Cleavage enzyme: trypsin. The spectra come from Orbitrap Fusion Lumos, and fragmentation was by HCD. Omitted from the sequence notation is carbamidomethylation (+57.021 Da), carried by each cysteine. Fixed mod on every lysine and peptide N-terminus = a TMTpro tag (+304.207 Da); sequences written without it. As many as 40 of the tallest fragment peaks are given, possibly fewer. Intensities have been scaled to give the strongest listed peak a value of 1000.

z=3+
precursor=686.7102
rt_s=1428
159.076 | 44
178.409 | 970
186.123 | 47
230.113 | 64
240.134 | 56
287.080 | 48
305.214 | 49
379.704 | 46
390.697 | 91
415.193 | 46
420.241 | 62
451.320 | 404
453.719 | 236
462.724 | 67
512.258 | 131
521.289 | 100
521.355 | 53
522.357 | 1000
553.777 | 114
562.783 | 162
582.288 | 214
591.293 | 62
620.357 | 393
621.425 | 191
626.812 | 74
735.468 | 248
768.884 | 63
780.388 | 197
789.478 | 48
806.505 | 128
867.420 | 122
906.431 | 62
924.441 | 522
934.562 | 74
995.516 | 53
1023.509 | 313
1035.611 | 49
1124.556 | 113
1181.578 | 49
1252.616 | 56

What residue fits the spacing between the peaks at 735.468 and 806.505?
The spacing comes out at 71.037. That corresponds to alanine (A), residue mass 71.037.

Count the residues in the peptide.
The peptide has 15 residues.

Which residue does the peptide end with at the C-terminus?
K, that is, lysine.

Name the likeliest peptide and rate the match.
  DTVCSGVTGAANVAK (confidence 99%)

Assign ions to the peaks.
m/z 451.32: y1
m/z 522.36: y2
m/z 621.43: y3
m/z 735.47: y4
m/z 806.51: y5
m/z 934.56: y7
m/z 1035.61: y8
m/z 420.24: b1
m/z 521.29: b2
m/z 620.36: b3
m/z 780.39: b4
m/z 867.42: b5
m/z 924.44: b6
m/z 1023.51: b7
m/z 1124.56: b8
m/z 1181.58: b9
m/z 1252.62: b10
m/z 789.48: y5-NH3
m/z 906.43: b6-H2O
m/z 995.52: a7
m/z 159.08: internal TG
m/z 230.11: internal TGA
m/z 305.21: cleaved tag

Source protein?
Perilipin-4 (PLIN4, Q96Q06), residues 467 to 481.

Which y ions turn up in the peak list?
y1, y2, y3, y4, y5, y7 and y8.

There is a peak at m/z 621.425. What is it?
m/z 621.425 is labelled y3, which refers to the last 3 residues (VAK), charge 1+.

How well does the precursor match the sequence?
Referenced to the computed m/z of 686.7097, the error is +0.7 ppm.